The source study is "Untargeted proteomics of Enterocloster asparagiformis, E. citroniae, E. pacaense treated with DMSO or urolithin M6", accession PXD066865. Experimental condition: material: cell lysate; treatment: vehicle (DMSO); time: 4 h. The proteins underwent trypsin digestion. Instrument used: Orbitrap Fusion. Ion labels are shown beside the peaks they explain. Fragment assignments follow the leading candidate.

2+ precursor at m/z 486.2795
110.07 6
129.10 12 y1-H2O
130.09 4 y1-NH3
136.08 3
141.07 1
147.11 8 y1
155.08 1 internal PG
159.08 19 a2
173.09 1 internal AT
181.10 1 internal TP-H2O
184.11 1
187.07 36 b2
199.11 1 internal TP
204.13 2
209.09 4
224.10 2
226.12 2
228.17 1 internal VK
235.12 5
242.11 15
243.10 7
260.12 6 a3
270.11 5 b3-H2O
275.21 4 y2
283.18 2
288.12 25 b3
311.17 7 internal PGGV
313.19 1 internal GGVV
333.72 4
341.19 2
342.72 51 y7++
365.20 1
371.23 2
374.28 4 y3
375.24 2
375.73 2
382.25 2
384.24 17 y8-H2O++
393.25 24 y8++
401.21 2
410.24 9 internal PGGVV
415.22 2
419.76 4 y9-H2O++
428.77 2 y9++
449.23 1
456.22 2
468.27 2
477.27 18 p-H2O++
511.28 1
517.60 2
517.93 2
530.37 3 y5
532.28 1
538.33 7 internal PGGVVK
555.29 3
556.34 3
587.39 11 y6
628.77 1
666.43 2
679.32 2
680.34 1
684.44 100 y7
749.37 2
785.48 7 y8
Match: DATPGGVVKK (99%)
Mods: none
Precursor mass error: -0.3 ppm
Explained intensity: 81%